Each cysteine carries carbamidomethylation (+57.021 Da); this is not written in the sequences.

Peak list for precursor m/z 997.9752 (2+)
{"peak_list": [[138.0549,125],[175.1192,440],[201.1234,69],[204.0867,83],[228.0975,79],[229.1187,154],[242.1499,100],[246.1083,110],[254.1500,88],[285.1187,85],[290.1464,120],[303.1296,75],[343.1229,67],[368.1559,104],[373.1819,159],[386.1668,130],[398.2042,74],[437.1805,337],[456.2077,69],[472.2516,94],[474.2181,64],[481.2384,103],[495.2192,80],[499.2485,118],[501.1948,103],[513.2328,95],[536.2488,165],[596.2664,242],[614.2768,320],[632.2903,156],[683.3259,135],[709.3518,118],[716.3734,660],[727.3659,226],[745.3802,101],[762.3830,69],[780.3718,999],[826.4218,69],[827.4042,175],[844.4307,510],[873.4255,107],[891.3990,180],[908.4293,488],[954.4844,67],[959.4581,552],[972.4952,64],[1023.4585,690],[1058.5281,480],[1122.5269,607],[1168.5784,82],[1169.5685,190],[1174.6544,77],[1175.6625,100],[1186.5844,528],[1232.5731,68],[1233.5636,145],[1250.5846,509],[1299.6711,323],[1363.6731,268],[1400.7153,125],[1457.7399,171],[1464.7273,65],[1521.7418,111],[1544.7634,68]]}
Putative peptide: LDTGSGTLQVDQPFVM(ox)DR 99%
Chemical formula: C84H135N23O31S
Mass error: -2.8 ppm
Bond coverage: 14 of 17
Protein match: SHSP domain-containing protein (DPMN_013538, A0A9D4S2L9)
Neutral mass: 1993.936 Da
Annotation:
- y6, 780.3718
- y8, 1023.4585
- y6-CH4SO, 716.3734
- y9, 1122.5269
- y8-CH4SO, 959.4581
- y10-CH4SO, 1186.5844
- y7-CH4SO, 844.4307
- y10, 1250.5846
- y7, 908.4293
- y9-CH4SO, 1058.5281
- y1, 175.1192
- y3, 437.1805
- y11-CH4SO, 1299.6711
- b7-H2O, 614.2768
- y11, 1363.6731
- b8-H2O, 727.3659
- y7-NH3, 891.3990
- y13-CH4SO, 1457.7399
- y4, 536.2488
- y3-CH4SO, 373.1819
- b7, 632.2903
- b2, 229.1187
- y10-NH3, 1233.5636
- y5, 683.3259
- y12-CH4SO, 1400.7153
- y2, 290.1464
- y13, 1521.7418
- TGS internal, 246.1083
- b9, 873.4255
- b8, 745.3802
- LQ internal, 242.1499
- b6-H2O, 513.2328
- y4-CH4SO, 472.2516
- TGS-H2O internal, 228.0975
- TGSG internal, 303.1296
- a2, 201.1234
- b5-H2O, 456.2077
- y10-H2O, 1232.5731
- y14-CH4SO, 1544.7634
- b10-H2O, 954.4844
- y12, 1464.7273
- b5, 474.2181
- b10, 972.4952

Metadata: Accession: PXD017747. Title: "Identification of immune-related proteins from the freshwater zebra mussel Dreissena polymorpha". Source organism: Dreissena polymorpha. Digested with trypsin. The mass spectrometer used for acquisition was Q Exactive HF.